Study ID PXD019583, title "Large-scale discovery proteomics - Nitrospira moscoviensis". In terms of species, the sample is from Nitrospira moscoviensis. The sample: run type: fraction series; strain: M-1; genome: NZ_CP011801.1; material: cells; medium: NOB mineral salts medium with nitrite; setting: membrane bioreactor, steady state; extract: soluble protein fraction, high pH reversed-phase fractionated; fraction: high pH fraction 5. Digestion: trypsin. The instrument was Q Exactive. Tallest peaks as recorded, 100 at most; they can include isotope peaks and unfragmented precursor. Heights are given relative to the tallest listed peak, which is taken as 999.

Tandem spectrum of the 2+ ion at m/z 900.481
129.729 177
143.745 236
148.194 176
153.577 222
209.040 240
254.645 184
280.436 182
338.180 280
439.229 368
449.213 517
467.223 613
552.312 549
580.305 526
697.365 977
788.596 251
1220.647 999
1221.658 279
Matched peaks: y(7) (697.365), y(12) (1220.647), b(4) (467.223), b(5) +L (580.305), b(10)^2 (552.312), b(4)-H2O (449.213), a(4) (439.229), internal-LSH (338.180), y(12) isotope (1221.658)
Leading candidate: ELSHLPVIVDPSHATGK
Confidence: 0.60
Measured neutral mass: 1798.947 Da